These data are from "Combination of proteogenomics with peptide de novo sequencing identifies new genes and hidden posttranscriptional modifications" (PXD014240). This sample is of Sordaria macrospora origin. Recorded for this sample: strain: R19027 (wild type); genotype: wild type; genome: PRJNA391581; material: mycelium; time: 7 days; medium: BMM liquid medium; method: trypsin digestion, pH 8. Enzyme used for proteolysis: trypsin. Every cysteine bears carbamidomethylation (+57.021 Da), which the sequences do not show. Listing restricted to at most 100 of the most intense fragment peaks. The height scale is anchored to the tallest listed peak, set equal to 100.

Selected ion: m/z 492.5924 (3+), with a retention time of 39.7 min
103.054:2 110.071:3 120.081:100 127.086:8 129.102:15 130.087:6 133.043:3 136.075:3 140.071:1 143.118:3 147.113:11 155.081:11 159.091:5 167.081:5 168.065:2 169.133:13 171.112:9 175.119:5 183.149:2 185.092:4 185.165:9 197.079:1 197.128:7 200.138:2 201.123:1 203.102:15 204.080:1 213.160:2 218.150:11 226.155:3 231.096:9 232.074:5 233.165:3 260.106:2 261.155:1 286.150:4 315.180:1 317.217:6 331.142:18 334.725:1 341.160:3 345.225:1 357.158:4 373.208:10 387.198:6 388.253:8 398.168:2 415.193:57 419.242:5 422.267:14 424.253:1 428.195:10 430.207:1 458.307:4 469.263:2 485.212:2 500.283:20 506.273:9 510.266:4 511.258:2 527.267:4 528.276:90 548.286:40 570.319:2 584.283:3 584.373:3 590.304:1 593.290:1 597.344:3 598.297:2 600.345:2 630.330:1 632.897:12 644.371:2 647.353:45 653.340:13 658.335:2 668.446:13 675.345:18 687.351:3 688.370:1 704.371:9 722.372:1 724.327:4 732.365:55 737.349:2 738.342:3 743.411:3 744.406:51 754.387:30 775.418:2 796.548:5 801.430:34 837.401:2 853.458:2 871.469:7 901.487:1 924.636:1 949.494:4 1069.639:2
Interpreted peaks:
147.113,y(1)+
218.150,y(2)+
317.217,y(3)+
388.253,y(4)+
548.286,y(5)+
647.353,y(6)+
744.406,y(7)+
801.430,y(8)+
286.150,b(2)+
415.193,b(3)+
528.276,b(4)+
675.345,b(5)+
732.365,b(6)+
129.102,y(1)-H2O+
130.087,y(1)-NH3+
200.138,y(2)-H2O+
201.123,y(2)-NH3+
630.330,y(6)-NH3+
398.168,b(3)-NH3+
510.266,b(4)-H2O+
387.198,a(3)+
500.283,a(4)+
704.371,a(6)+
127.086,GP-CO internal
143.118,AV-CO internal
155.081,GP internal
169.133,PV-CO internal
171.112,AV internal
197.128,PV internal
204.080,CA-CO internal
232.074,CA internal
260.106,VC internal
331.142,VCA internal
357.158,PVC internal
428.195,PVCA internal
527.267,PVCAV internal
598.297,PVCAVA internal
120.081,F immonium
133.043,C(cam) immonium
Possible peptides:
- REEIFGPVCAVAK: 0.99
Elemental formula: C65H106N18O19S | Calculated mass: 1474.7602 Da | Error: -3.3 ppm | Taxon: Sordaria macrospora | Precursor neutral mass: 1474.755 Da | Specificity: one end was not made by the enzyme | Residues the ladder does not order: R1-E2